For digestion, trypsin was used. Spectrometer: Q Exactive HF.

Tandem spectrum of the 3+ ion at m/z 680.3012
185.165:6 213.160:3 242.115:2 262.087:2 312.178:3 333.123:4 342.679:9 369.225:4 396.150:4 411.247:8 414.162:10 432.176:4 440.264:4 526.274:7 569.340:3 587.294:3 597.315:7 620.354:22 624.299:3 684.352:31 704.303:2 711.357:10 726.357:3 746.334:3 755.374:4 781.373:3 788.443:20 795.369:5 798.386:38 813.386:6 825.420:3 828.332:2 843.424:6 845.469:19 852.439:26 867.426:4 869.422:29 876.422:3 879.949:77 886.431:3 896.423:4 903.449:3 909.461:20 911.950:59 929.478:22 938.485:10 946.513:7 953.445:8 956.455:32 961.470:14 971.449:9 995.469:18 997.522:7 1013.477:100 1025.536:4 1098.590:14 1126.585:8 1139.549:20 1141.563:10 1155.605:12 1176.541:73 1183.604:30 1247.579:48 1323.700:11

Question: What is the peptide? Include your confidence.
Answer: DSQTVTC[Carbamidomethyl]AYGSASNADVHR
Confidence in the match: 0.99

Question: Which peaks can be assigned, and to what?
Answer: 312.178 [y2+], 411.247 [y3+], 526.274 [y4+], 597.315 [y5+], 711.357 [y6+], 798.386 [y7+], 869.422 [y8+], 956.455 [y9+], 1013.477 [y10+], 1176.541 [y11+], 1247.579 [y12+], 624.299 [y12++], 704.303 [y13++], 432.176 [b4+], 995.469 [y10-H2O+], 795.369 [y15-H2O++], 414.162 [b4-H2O+], 262.087 [TC[Carbamidomethyl] internal], 333.123 [TC[Carbamidomethyl]A internal]
Likely co-fragmented peptide: IVAERPGTNSTGPAPM[Oxidation]APPR [z=3] - 213.160 [b2+], 369.225 [y3+], 440.264 [y4+], 569.340 [b5+], 587.294 [y5+], 684.352 [y6+], 852.439 [y8+], 909.461 [y9+], 1025.536 [b10+], 1126.585 [b11+], 1183.604 [b12+]